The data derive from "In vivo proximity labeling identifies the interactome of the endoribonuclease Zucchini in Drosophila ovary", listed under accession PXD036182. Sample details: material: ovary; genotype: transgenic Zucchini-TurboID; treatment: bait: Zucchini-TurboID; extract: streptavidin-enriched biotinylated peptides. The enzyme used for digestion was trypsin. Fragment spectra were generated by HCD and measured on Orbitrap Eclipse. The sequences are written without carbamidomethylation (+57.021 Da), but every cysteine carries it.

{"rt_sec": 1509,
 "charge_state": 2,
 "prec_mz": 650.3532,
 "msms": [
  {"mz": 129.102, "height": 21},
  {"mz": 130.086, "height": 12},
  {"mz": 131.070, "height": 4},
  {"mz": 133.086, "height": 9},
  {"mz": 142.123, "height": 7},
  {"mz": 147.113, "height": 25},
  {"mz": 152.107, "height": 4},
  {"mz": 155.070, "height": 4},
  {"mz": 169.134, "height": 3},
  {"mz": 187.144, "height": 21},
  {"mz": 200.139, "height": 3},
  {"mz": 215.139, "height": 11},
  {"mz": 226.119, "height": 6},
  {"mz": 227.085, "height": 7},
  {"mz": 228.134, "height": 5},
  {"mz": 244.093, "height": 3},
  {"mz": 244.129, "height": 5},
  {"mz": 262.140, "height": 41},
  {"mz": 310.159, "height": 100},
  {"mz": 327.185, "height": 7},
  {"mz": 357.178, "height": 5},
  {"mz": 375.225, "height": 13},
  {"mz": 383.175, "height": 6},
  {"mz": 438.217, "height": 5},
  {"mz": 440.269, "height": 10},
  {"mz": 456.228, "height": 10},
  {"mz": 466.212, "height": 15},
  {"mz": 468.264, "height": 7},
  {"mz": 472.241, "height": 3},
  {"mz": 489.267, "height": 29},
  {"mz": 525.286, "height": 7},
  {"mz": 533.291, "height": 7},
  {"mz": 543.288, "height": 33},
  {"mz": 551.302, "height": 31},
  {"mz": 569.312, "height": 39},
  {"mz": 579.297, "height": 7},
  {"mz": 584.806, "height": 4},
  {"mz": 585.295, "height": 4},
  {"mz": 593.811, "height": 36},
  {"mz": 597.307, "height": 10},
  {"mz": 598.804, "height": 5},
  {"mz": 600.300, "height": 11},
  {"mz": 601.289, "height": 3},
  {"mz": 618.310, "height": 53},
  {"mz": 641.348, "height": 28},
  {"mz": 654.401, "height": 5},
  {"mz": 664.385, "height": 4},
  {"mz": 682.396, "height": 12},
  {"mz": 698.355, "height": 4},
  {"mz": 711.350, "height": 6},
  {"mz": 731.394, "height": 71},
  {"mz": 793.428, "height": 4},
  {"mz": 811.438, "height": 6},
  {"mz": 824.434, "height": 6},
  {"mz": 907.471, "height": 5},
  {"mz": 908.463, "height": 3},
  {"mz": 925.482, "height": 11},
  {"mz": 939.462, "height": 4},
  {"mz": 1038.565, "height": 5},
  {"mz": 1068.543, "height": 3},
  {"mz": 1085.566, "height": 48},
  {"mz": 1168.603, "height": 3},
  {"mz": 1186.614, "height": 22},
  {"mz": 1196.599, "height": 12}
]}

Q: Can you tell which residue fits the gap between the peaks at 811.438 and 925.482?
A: Observed 114.044, residue mass 114.043, matched to asparagine (N).

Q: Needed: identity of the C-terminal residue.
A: K (lysine).

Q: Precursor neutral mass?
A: Applying (m/z − 1.00728) × 2 yields 1298.692 Da.

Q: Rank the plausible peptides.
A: LTK[Biotin]IENLDK - very likely

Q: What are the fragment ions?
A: 129.102: y1-18; 130.086: y1-17; 147.113: y1; 187.144: a2; 200.139: int(NL-28); 215.139: b2; 228.134: int(NL); 244.093: int(EN); 244.129: y2-18; 262.140: y2; 357.178: int(IEN); 375.225: y3; 438.217: int(TK[Biotin]-18); 440.269: int(K[Biotin]I-28); 456.228: int(TK[Biotin]); 468.264: int(K[Biotin]I); 472.241: y4-17; 489.267: y4; 543.288: y7^2; 551.302: b3-18; 569.312: b3; 579.297: int(K[Biotin]IE-18); 584.806: y8-18^2; 585.295: y8-17^2; 593.811: y8^2; 597.307: int(K[Biotin]IE); 600.300: y5-18; 601.289: y5-17; 618.310: y5; 641.348: precursor-18^2; 654.401: a4; 664.385: b4-18; 682.396: b4; 698.355: int(TK[Biotin]IE); 711.350: int(K[Biotin]IEN); 731.394: y6; 793.428: b5-18; 811.438: b5; 907.471: b6-18; 908.463: b6-17; 925.482: b6; 1038.565: b7; 1068.543: y7-17; 1085.566: y7; 1168.603: y8-18; 1186.614: y8